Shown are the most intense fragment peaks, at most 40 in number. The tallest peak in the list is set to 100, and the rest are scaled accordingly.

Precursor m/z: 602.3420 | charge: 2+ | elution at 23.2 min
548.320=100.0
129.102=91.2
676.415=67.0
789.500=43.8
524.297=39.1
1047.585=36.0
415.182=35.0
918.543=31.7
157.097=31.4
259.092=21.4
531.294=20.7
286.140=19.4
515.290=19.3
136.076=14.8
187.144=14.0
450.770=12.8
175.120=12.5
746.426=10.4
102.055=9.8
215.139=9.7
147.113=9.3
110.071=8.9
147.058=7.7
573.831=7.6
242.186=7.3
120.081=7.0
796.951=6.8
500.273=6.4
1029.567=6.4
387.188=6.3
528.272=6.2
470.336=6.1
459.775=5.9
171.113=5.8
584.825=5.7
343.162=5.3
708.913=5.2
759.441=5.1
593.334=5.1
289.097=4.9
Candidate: GVEEIKPYLR (0.99)
Mods: none
Molecular formula: C55H90N14O16
Monoisotopic mass: 1202.6659 Da
Precursor mass error: +2.9 ppm
Bonds covered: 7 of 9
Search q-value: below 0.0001
Protein match: Peroxidase (Celly_1157, F0RFN7)
Taxon: Cellulophaga lytica
Neutral mass: 1202.669 Da
Order not shown by the fragments: P7-L9
Assignments:
175.120	y1
548.320	y4
676.415	y5
789.500	y6
918.543	y7
459.775	y7²⁺
1047.585	y8
524.297	y8²⁺
573.831	y9²⁺
157.097	b2
286.140	b3
415.182	b4
528.272	b5
1029.567	b9
515.290	b9²⁺
531.294	y4-NH3
450.770	y7-H2O²⁺
129.102	a2
387.188	a4
500.273	a5
593.334	prec-H2O²⁺
242.186	IK internal
259.092	EE internal
102.055	immonium E
136.076	immonium Y

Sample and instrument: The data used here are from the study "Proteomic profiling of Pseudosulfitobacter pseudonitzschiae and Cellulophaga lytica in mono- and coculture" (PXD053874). Species listed for the study: Cellulophaga lytica and Pseudosulfitobacter pseudonitzschiae. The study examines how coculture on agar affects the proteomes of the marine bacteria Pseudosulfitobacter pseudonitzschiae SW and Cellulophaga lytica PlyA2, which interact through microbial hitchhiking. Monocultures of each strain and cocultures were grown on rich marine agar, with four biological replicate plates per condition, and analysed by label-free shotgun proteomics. Protease: trypsin. Spectra from Orbitrap Exploris 480, fragmentation method HCD.